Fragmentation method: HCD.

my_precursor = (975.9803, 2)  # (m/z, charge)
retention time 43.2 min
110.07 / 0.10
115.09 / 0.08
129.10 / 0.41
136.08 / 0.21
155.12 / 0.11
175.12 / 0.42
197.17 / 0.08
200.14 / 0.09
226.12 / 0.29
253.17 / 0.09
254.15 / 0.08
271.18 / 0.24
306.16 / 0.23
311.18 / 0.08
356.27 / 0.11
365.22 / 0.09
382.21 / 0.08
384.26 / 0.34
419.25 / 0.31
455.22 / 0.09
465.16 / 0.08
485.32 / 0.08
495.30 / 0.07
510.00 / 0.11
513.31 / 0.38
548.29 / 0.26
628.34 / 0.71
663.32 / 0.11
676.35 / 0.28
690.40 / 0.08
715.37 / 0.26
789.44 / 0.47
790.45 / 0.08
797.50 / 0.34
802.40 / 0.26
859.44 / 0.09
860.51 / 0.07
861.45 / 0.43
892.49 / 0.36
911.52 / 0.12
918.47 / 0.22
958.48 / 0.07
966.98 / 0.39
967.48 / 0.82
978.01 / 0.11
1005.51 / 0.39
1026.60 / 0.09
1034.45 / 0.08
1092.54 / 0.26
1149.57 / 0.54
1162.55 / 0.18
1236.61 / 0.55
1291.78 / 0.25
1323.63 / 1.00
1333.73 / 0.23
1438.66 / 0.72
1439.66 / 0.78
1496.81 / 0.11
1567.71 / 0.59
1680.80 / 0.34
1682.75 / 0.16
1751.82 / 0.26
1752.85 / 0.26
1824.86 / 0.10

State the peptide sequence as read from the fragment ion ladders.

The uncharged mass of the precursor at m/z 975.9803 (2+) is 1949.946 Da.

Series: y; read from: C-terminus; start: water plus a proton (19.018):
y1 175.12: +156.10 = R
y2 306.16: +131.04 = M
y3 419.25: +113.09 = L/I
y4 548.29: +129.04 = E
y5 676.35: +128.06 = Q
y6 789.44: +113.09 = L/I
y7 918.47: +129.03 = E
y8 1005.51: +87.04 = S
y9 1092.54: +87.03 = S
y10 1149.57: +57.03 = G
y11 1236.61: +87.04 = S
y12 1323.63: +87.02 = S
y13 1438.66: +115.03 = D
y14 1567.71: +129.05 = E
y15 1680.80: +113.09 = L/I
y16 1751.82: +71.02 = A
The gap from the last y ion to the whole peptide (MH+) is 199.13, which corresponds to a gap, perhaps A + K

b ladder (N-terminus first), start = proton (1.007):
b2 200.14: +199.13 = a gap, perhaps A + K
b3 271.18: +71.04 = A
b4 384.26: +113.08 = L/I
b5 513.31: +129.05 = E
b6 628.34: +115.03 = D
b7 715.37: +87.03 = S
b8 802.40: +87.03 = S
b9 859.44: +57.04 = G

These singly charged ions give only part of the sequence: [gap 199.13]ALEDSSGSSELQELMR. L = Leu or Ile.

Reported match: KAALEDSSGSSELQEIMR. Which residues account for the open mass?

Gap 199.13 -> KA (199.132)
Peptide mass: 1949.936 Da (calculated).

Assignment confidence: 0.99
Fragment annotation:
- 1323.63: y12+
- 967.48: precursor-NH3++
- 1439.66: y13+ 13C
- 1438.66: y13+
- 628.34: b6+
- 1567.71: y14+
- 1236.61: y11+
- 1149.57: y10+
- 789.44: y6+
- 175.12: y1+
- 1005.51: y8+
- 966.98: precursor-H2O++
- 513.31: b5+
- 1680.80: y15+
- 384.26: b4+
- 419.25: y3+
- 676.35: y5+
- 1092.54: y9+
- 715.37: b7+
- 548.29: y4+
- 802.40: b8+
- 1751.82: y16+
- 271.18: b3+
- 306.16: y2+
- 918.47: y7+
- 356.27: a4+
- 253.17: b3-H2O+
- 859.44: b9+
- 200.14: b2+
- 254.15: b3-NH3+
- 485.32: a5+
- 495.30: b5-H2O+